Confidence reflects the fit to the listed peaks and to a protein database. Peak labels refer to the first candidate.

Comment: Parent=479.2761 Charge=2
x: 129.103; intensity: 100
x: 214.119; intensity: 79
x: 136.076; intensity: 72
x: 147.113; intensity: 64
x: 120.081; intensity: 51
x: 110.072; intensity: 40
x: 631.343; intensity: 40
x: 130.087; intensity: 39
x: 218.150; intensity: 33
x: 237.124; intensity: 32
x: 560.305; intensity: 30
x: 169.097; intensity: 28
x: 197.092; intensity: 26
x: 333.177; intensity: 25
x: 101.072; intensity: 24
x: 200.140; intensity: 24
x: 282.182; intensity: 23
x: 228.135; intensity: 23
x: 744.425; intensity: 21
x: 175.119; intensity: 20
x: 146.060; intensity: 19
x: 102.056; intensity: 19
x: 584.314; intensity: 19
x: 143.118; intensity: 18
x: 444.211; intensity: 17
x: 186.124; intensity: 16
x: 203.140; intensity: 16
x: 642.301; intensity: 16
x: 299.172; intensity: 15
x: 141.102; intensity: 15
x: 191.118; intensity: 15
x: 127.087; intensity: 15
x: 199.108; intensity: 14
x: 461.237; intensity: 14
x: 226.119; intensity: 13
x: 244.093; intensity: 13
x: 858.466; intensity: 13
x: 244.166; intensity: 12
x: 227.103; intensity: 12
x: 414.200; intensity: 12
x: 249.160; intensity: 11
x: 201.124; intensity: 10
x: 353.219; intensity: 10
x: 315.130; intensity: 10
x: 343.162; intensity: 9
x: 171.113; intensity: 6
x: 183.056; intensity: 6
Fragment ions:
101.072 → Q immonium
129.103 → y1-H2O
130.087 → y1-NH3
147.113 → y1
186.124 → a2
197.092 → b2-NH3
200.140 → y2-H2O
201.124 → y2-NH3
214.119 → b2
218.150 → y2
299.172 → internal NLA
315.130 → internal QDA
333.177 → y3
343.162 → internal VQD
414.200 → internal AVQD
444.211 → y4-NH3
461.237 → y4
560.305 → y5
631.343 → y6
744.425 → y7
858.466 → y8
Candidates, best first:
1) VNLAVQDAK [very high, 99%]
PTMs: none | Theoretical neutral mass: 956.5291 Da | Stretches of unproven order: none

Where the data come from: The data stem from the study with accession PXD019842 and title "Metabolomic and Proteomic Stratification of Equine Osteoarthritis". The material is from Equus caballus. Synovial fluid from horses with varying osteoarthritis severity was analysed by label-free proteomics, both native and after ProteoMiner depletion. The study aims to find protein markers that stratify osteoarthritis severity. Experimental condition: material: synovial fluid; extract: ProteoMiner depleted. Protease for the digest: trypsin. Acquisition was done on Q Exactive.